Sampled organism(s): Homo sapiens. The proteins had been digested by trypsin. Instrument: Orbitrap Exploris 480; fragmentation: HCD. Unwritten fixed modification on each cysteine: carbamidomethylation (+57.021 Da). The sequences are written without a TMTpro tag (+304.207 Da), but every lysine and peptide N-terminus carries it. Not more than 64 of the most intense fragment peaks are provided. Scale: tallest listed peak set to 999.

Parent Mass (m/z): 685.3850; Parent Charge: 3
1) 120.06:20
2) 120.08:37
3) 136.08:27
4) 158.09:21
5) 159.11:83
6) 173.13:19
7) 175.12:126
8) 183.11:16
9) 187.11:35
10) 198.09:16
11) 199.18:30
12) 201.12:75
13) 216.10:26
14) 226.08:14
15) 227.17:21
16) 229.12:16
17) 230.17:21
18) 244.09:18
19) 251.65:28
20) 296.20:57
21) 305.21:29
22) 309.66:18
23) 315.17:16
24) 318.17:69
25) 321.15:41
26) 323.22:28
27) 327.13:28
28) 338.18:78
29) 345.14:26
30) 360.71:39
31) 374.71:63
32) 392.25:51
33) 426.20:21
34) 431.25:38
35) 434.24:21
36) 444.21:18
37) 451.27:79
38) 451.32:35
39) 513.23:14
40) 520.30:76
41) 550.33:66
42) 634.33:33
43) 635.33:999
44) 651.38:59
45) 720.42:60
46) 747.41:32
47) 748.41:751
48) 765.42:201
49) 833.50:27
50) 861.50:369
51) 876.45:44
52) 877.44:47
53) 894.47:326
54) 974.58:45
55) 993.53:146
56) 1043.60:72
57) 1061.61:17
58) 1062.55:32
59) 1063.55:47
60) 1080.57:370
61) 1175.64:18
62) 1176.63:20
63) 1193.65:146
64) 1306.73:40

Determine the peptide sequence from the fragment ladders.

Precursor neutral mass is 2053.133 Da (m/z 685.3850, charge state 3+).

y series, C-terminal end first, starting from the mass of water plus a proton (19.018):
y1 175.12: +156.10 = R
y2 338.18: +163.06 = Y
y3 451.27: +113.09 = L/I
y4 550.33: +99.06 = V
y5 651.38: +101.05 = T
y6 765.42: +114.04 = N
y7 894.47: +129.05 = E
y8 993.53: +99.06 = V
y9 1080.57: +87.04 = S
y10 1193.65: +113.08 = L/I
y11 1306.73: +113.08 = L/I
The last y ion falls 747.41 short of MH+, which corresponds to residues not identified by this step

b ladder (N-terminus first), start = proton (1.007):
b1 392.25: +391.24 = S with the terminal +304.21
b2 520.30: +128.05 = Q
b3 635.33: +115.03 = D
b4 748.41: +113.08 = L/I
b5 861.50: +113.09 = L/I
b6 974.58: +113.08 = L/I
b7 1061.61: +87.03 = S

Peptide: SQDILLSVENTVIYR | calculated mass: 2053.138 Da. The mass differences alone cannot distinguish L from I.

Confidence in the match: very strong
Fragment ions:
136.08 → Imm-Y
158.09 → y1-NH3+
159.11 → int SV-CO
173.13 → int LS-CO
175.12 → y1+
183.11 → int LS-H2O
187.11 → int SV
198.09 → int NT-H2O
199.18 → int IL-CO
201.12 → int LS
216.10 → int NT
227.17 → int IL
229.12 → int DI
244.09 → int QD
305.21 → intact tag
315.17 → int NTV
321.15 → y2-NH3+
327.13 → int ENT-H2O
338.18 → y2+
345.14 → int ENT
392.25 → b1+
434.24 → y3-NH3+
444.21 → int VENT
451.27 → y3+
520.30 → b2+
550.33 → y4+
635.33 → b3+
651.38 → y5+
720.42 → a4+
747.41 → y6-H2O+
748.41 → b4+
765.42 → y6+
833.50 → a5+
861.50 → b5+
876.45 → y7-H2O+
877.44 → y7-NH3+
894.47 → y7+
974.58 → b6+
993.53 → y8+
1043.60 → b7-H2O+
1061.61 → b7+
1062.55 → y9-H2O+
1063.55 → y9-NH3+
1080.57 → y9+
1175.64 → y10-H2O+
1176.63 → y10-NH3+
1193.65 → y10+
1306.73 → y11+